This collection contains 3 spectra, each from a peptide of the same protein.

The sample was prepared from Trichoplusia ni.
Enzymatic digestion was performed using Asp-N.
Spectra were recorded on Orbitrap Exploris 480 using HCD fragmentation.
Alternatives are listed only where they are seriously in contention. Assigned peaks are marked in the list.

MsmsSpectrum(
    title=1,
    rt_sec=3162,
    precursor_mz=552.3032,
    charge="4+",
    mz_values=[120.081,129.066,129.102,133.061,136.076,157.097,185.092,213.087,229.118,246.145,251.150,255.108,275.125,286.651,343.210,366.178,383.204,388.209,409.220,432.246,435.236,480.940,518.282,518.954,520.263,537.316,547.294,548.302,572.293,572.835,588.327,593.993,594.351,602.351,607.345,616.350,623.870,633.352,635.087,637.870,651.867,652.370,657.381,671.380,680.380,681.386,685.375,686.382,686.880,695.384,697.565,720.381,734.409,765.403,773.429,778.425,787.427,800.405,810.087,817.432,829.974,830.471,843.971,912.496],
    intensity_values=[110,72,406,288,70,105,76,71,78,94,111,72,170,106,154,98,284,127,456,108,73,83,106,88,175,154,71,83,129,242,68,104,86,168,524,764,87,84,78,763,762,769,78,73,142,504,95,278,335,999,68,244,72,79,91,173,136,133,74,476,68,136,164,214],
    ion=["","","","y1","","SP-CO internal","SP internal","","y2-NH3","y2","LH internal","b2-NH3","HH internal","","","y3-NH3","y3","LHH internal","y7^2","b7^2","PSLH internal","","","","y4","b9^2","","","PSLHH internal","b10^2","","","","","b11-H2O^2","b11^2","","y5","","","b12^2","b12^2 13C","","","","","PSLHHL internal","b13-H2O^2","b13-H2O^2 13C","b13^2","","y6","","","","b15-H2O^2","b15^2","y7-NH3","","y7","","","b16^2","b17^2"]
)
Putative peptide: DRLPPQRPLASASPSLHHLN
Confidence: secure, 99%
Other candidates: nothing close

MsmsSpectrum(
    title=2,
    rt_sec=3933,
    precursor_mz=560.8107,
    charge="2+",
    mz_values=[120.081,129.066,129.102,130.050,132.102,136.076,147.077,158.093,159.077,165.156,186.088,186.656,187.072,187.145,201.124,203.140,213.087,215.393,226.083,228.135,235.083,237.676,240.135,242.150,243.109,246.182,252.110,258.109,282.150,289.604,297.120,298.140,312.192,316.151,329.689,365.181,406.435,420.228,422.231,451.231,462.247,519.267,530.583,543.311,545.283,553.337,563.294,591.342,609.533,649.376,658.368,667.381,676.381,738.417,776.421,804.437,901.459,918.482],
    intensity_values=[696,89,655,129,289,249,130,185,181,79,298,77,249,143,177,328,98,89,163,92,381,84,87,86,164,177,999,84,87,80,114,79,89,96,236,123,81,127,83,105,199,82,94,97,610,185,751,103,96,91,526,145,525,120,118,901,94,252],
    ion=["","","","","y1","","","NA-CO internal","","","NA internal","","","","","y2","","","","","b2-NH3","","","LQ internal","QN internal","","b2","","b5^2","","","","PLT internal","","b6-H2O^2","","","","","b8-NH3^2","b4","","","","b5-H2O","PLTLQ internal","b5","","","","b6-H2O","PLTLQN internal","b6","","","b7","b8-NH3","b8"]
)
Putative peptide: NHPLTLQNAI
Confidence: secure, 99%
Other candidates: nothing close

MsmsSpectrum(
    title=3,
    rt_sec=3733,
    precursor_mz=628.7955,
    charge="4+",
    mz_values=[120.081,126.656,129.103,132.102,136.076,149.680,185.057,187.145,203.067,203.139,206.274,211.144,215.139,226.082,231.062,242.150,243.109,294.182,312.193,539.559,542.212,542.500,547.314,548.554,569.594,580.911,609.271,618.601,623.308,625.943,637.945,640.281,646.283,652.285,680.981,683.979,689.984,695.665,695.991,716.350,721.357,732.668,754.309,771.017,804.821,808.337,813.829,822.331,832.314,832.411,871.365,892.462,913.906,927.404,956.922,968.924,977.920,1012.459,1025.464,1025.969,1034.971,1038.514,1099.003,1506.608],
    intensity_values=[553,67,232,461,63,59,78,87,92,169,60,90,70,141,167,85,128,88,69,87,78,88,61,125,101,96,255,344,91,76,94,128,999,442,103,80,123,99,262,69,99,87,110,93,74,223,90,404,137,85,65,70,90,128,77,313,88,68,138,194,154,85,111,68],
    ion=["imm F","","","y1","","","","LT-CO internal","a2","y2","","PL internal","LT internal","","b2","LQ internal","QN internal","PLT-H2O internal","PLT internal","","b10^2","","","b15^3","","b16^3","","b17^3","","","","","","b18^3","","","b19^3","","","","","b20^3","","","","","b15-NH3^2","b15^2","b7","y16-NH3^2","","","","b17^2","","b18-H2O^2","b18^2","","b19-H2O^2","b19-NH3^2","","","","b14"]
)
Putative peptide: DDFTTHN(deam)GHGATHNHPLTLQNAI
Confidence: probable, 90%
Other candidates: nothing close

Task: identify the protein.
Uncharacterized abhydrolase domain-containing protein DDB_G0269086-like (LOC113499605, A0A7E5W617).

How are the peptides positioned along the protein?
DRLPPQRPLASASPSLHHLN (223-242), DDFTTHNGHGATHNHPLTLQNAI (814-836), NHPLTLQNAI (827-836).

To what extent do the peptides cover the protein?
The coverage comes to 43 of 836 residues, or 5%.